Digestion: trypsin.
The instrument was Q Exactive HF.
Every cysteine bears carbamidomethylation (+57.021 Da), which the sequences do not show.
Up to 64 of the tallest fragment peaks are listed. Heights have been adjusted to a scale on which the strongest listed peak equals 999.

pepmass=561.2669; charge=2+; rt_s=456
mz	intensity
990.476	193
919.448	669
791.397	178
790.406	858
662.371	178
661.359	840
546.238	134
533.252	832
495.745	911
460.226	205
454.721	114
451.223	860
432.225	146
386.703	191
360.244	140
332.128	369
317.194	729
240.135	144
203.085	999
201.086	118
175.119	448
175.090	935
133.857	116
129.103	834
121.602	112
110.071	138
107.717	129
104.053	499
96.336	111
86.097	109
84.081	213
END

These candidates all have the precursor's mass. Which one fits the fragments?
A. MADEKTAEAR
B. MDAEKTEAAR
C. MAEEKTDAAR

C = MAEEKTDAAR. For the b and y ions, the match counts are 6 for A, 4 for B and 11 for C.

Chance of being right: 0.99
Identified fragments:
175.119,y1
317.194,y3
432.225,y4
661.359,y6
790.406,y7
919.448,y8
460.226,y8 2+
990.476,y9
495.745,y9 2+
203.085,b2
332.128,b3
386.703,y7-H2O 2+
451.223,y8-H2O 2+
175.090,a2
201.086,int AE
84.081,imm K-NH3
104.053,imm M